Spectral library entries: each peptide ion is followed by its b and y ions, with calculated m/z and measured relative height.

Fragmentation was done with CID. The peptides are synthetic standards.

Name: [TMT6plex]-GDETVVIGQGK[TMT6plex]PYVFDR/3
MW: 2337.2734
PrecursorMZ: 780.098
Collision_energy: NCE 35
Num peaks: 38
287.192 3 b1
290.146 1 y2
402.219 20 b2
437.214 4 y3
531.261 10 b3
536.283 3 y4
577.332 4 y7^2
605.843 7 y8^2
632.309 14 b4
669.872 3 y9^2
698.383 21 y10^2
699.346 8 y5
731.377 33 b5
754.925 13 y11^2
771.948 17 b11^2
796.399 32 y6
804.459 11 y12^2
820.475 1 b12^2
830.446 38 b6
853.993 6 y13^2
902.006 11 b13^2
904.517 16 y14^2
943.530 16 b7
951.540 16 b14^2
969.038 28 y15^2
1000.551 7 b8
1025.075 3 b15^2
1026.552 5 y16^2
1082.588 100 b16^2
1128.610 5 b9
1153.657 1 y7
1185.631 3 b10
1210.678 6 y8
1338.737 2 y9
1395.758 8 y10
1508.842 3 y11
1542.889 1 b11
1607.911 2 y12

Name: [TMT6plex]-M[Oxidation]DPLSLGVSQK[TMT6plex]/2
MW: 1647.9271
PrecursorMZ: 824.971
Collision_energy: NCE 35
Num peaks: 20
374.232 2 y5^2
376.276 18 y1
377.206 11 b1
492.233 37 b2
504.334 3 y2
591.366 14 y3
690.435 3 y4
702.369 4 b4
747.456 20 y5
789.401 2 b5
860.540 6 y6
902.485 5 b6
947.572 9 y7
959.507 2 b7
1058.575 6 b8
1060.656 1 y8
1145.607 2 b9
1157.709 100 y9
1272.736 6 y10
1273.666 14 b10

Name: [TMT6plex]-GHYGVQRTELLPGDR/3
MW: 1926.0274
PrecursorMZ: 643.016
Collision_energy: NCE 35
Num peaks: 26
287.192 3 b1
322.671 4 b4^2
372.206 2 b5^2
424.251 7 b2
436.235 3 b6^2
444.220 14 y4
514.285 12 b7^2
528.793 2 y9^2
557.304 6 y5
564.809 5 b8^2
587.314 6 b3
592.823 2 y10^2
629.331 28 b9^2
670.388 16 y6
685.873 27 b10^2
742.415 50 b11^2
743.404 21 b5
752.399 7 y13^2
790.941 1 b12^2
799.431 7 y7
819.452 4 b13^2
820.929 5 y14^2
871.462 3 b6
876.965 100 b14^2
900.479 12 y8
1128.611 3 b8

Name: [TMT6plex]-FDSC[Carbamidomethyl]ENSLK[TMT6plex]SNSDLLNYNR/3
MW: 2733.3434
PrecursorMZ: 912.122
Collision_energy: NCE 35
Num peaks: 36
377.239 8 b1
452.225 5 y3
492.266 41 b2
497.751 1 y8^2
566.268 11 y4
579.298 3 b3
679.352 8 y5
739.328 5 b4
770.398 41 b9^2
776.918 18 y11^2
792.436 89 y6
813.914 7 b10^2
833.460 10 y12^2
868.371 21 b5
870.935 19 b11^2
876.976 46 y13^2
933.997 22 y14^2
971.964 100 b13^2
982.414 8 b6
994.495 7 y8
998.518 4 y15^2
1028.506 23 b14^2
1069.446 5 b7
1078.534 8 y16^2
1085.049 32 b15^2
1108.538 7 y9
1122.050 89 y17^2
1142.070 16 b16^2
1179.563 21 y18^2
1182.530 9 b8
1195.570 20 y10
1223.602 8 b17^2
1280.623 45 b18^2
1539.788 1 b9
1552.828 3 y11
1665.912 4 y12

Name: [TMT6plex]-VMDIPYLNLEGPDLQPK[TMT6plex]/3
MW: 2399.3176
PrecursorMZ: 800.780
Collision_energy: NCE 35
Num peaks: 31
301.197 1 y3^2
329.239 2 b1
376.276 27 y1
415.253 1 y5^2
460.279 1 b2
463.779 10 y6^2
473.328 100 y2
492.290 21 y7^2
556.811 3 y8^2
575.306 2 b3
601.387 25 y3
613.353 23 y9^2
670.375 38 y10^2
688.390 34 b4
714.471 4 y4
726.917 2 y11^2
785.443 4 b5
808.448 1 y12^2
829.498 2 y5
856.975 1 y13^2
913.517 2 y14^2
926.551 9 y6
948.506 7 b6
983.572 14 y7
1061.590 8 b7
1112.615 6 y8
1175.633 5 b8
1225.699 2 y9
1288.717 4 b9
1417.760 10 b10
1474.781 6 b11

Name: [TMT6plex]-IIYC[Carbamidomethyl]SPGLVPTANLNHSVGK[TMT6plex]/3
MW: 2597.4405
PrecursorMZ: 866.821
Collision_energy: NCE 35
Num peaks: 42
343.254 12 b1
376.276 9 y1
378.732 6 y5^2
433.297 26 y2
435.753 3 y6^2
456.338 21 b2
492.295 5 y7^2
532.366 25 y3
549.317 6 y8^2
584.835 6 y9^2
619.398 58 y4
635.359 2 y10^2
683.886 100 y11^2
733.420 18 y12^2
756.457 18 y5
779.432 25 b4
789.962 5 y13^2
818.473 6 y14^2
870.500 2 y6
910.515 5 y16^2
963.517 1 b6
983.584 6 y7
990.530 23 y17^2
1020.539 20 b7
1034.048 20 b17^2
1072.062 11 y18^2
1083.583 11 b18^2
1097.626 11 y8
1112.093 4 b19^2
1128.604 16 y19^2
1133.623 31 b8
1168.664 2 y9
1232.691 70 b9
1269.711 3 y10
1366.764 45 y11
1430.792 2 b11
1465.832 2 y12
1501.829 1 b12
1578.917 2 y13
1615.872 2 b13
1728.956 3 b14
1842.999 3 b15

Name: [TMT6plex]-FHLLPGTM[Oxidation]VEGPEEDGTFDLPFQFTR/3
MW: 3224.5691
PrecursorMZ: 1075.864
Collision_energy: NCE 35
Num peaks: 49
377.239 2 b1
423.235 6 y3
514.298 6 b2
551.294 3 y4
571.815 3 b8^2
585.801 2 y9^2
621.349 6 b9^2
627.382 17 b3
685.871 14 b10^2
698.362 1 y5
714.381 6 b11^2
740.466 66 b4
795.415 100 y6
827.429 13 b13^2
891.950 22 b14^2
894.540 2 b6
899.918 20 y15^2
908.499 21 y7
928.429 20 y16^2
949.464 17 b15^2
977.975 8 b16^2
992.950 6 y17^2
995.588 3 b7
1023.526 19 y8
1028.498 16 b17^2
1042.484 8 y18^2
1102.033 5 b18^2
1142.623 3 b8
1159.546 41 b19^2
1170.594 13 y9
1216.088 100 b20^2
1241.691 8 b9
1243.563 60 y22^2
1271.642 6 y10
1300.105 5 y23^2
1328.663 20 y11
1338.149 5 b22^2
1370.734 19 b10
1402.178 20 b23^2
1425.176 2 y25^2
1427.755 9 b11
1443.690 14 y12
1475.712 11 b24^2
1526.236 6 b25^2
1572.733 3 y13
1701.776 1 y14
1798.828 5 y15
1855.850 11 y16
1984.892 3 y17

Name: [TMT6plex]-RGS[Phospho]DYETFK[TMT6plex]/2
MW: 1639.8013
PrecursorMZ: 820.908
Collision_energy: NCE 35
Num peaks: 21
376.276 18 y1
377.221 2 y4^2
386.271 11 b1
443.293 3 b2
516.266 1 y6^2
523.344 17 y2
559.740 4 b7^2
610.291 5 b3
624.392 33 y3
628.276 15 y8^2
633.274 9 b8^2
725.318 44 b4
753.434 14 y4
888.381 6 b5
916.498 100 y5
1017.424 13 b6
1031.525 23 y6
1118.472 1 b7
1198.523 3 y7
1255.545 6 y8
1265.540 5 b8

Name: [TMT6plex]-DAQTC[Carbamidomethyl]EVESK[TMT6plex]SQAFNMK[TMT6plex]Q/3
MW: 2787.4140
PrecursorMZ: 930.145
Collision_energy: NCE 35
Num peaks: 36
345.197 44 b1
416.234 18 b2
504.334 21 y2
544.293 29 b3
635.375 21 y3
645.341 18 b4
749.418 41 y4
770.440 26 y9^2
803.911 74 b10^2
805.371 41 b5
813.956 100 y10^2
847.427 56 b11^2
878.477 71 y11^2
896.486 62 y5
911.456 32 b12^2
934.414 32 b6
946.975 62 b13^2
967.523 50 y6
992.532 24 y13^2
1020.509 47 b14^2
1033.482 29 b7
1072.548 41 y14^2
1077.531 68 b15^2
1095.582 21 y7
1123.072 59 y15^2
1143.051 24 b16^2
1162.525 62 b8
1182.614 50 y8
1187.101 15 y16^2
1222.619 91 y17^2
1249.557 12 b9
1321.680 9 b17^2
1539.872 3 y9
1606.815 3 b10
1626.904 6 y10
1755.946 3 y11

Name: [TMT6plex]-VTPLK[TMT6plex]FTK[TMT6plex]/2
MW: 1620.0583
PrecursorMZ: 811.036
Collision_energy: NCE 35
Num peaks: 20
329.239 34 b1
376.276 16 y1
430.286 35 b2
477.323 14 y2
491.328 6 y4^2
499.344 6 b5^2
547.871 2 y5^2
572.878 6 b6^2
596.397 66 y6^2
623.402 13 b7^2
624.392 40 y3
640.423 8 b4
646.921 82 y7^2
981.650 16 y4
997.681 20 b5
1094.734 3 y5
1144.749 15 b6
1191.786 100 y6
1245.797 14 b7
1292.834 76 y7

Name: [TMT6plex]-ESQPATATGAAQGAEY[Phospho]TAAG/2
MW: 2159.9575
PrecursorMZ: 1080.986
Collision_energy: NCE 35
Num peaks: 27
319.161 2 y4
359.213 7 b1
446.245 5 b2
562.191 5 y5
574.303 100 b3
691.233 7 y6
742.393 38 b5
762.271 7 y7
819.292 26 y8
843.441 38 b6
914.478 57 b7
947.351 48 y9
1015.526 60 b8
1018.388 62 y10
1072.547 5 b9
1143.584 50 b10
1146.446 31 y12
1214.621 43 b11
1247.494 24 y13
1318.531 12 y14
1342.680 60 b12
1399.702 7 b13
1419.579 19 y15
1470.739 21 b14
1587.669 31 y17
1599.781 14 b15
1842.811 7 b16

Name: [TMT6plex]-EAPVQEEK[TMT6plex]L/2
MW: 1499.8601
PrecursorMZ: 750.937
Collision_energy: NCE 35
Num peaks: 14
430.250 72 b2
487.790 2 y6^2
489.360 29 y2
527.303 5 b3
536.316 2 y7^2
618.402 24 y3
626.371 12 b4
685.390 52 b8^2
754.430 6 b5
875.504 12 y5
883.472 16 b6
974.572 5 y6
1012.515 20 b7
1071.625 100 y7

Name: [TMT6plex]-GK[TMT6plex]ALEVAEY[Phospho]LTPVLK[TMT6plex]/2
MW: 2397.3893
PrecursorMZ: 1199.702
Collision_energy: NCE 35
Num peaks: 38
376.276 39 y1
489.360 40 y2
571.825 8 y7^2
588.428 12 y3
628.884 10 b8^2
636.346 9 y8^2
644.450 31 b2
671.865 12 y9^2
685.481 97 y4
715.487 29 b3
721.399 4 y10^2
750.399 12 b9^2
785.920 8 y11^2
786.529 15 y5
806.941 13 b10^2
828.571 36 b4
842.462 9 y12^2
857.465 28 b11^2
877.981 20 y13^2
899.613 21 y6
905.991 25 b12^2
955.526 19 b13^2
957.613 79 b5
1012.068 18 b14^2
1056.682 88 b6
1127.719 100 b7
1142.642 97 y7
1256.761 34 b8
1271.685 13 y8
1342.722 45 y9
1441.791 34 y10
1499.791 25 b9
1570.833 12 y11
1612.875 24 b10
1683.917 12 y12
1713.923 25 b11
1754.954 7 y13
1910.044 16 b13